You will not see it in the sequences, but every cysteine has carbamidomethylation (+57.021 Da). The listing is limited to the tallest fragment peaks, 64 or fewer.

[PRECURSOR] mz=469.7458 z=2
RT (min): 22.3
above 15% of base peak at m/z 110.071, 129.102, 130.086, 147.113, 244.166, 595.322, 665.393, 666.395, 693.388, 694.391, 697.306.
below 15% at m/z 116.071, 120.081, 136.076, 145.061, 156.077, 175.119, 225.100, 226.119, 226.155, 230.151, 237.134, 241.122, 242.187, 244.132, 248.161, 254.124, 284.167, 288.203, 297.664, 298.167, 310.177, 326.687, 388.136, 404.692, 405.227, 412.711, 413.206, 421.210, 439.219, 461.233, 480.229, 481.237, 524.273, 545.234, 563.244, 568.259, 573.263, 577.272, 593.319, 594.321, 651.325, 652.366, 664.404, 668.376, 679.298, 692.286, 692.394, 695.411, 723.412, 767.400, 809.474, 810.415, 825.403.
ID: IKEEYEK
P(correct): 0.75
Runners-up: KLEEEYK (confidence 0.05)
The evidence is split between these peptides.
Ions assigned (best match): y1-H2O (129.10), y5 (697.31), y1 (147.11), y1-NH3 (130.09), y6 (825.40), Y immonium (136.08), y5-H2O (679.30), y6 2+ (413.21), y6-NH3 2+ (404.69), y4 (568.26), p-NH3 2+ (461.23), b2 (242.19), y3 (439.22), y3-H2O (421.21)

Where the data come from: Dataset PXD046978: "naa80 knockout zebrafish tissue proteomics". organism=Danio rerio. Recorded for this sample: material: gut; genotype: wild type. Protein cleavage by trypsin. Fragmentation: HCD; instrument: Orbitrap Exploris 480.